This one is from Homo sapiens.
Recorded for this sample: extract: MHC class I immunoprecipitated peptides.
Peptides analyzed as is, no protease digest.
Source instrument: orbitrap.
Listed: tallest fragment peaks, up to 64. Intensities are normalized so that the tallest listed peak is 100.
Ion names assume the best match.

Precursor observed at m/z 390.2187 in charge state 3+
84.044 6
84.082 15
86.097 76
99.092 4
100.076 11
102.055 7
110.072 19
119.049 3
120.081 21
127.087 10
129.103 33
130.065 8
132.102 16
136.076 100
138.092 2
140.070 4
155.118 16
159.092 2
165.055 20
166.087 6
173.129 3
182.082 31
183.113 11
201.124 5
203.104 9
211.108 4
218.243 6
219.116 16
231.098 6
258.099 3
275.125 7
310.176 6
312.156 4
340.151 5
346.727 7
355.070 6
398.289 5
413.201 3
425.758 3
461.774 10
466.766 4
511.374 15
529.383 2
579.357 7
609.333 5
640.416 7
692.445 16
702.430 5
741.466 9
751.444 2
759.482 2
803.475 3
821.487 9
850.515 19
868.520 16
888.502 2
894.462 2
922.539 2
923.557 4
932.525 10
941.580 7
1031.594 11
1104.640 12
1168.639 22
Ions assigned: [(182.082, "y1 +Y"), (310.176, "y2 +K"), (579.357, "y4 +RL"), (692.445, "y5 +I"), (346.727, "y5++"), (821.487, "y6 +E"), (922.539, "y7 +T"), (461.774, "y7++"), (803.475, "y6-H2O"), (183.113, "b2-CH4SO"), (413.201, "b4-CH4SO"), (219.116, "a2"), (1168.639, "prec"), (398.289, "int(RLK)"), (511.374, "int(IRLK)"), (84.044, "imm E-H2O"), (84.082, "imm K-NH3"), (86.097, "imm L/I"), (102.055, "imm E"), (136.076, "imm Y")]
Possible identities:
  M(+15.99)VTEIRLKY [99%]
PTMs: oxidation on M1 | Monoisotopic mass: 1167.6322 Da | Precursor mass error: +1.8 ppm | Backbone bonds with an ion: 6 of 8 | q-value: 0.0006 | Precursor neutral mass: 1167.634 Da | Residues whose order the peaks leave open: M1-V2, R6-L7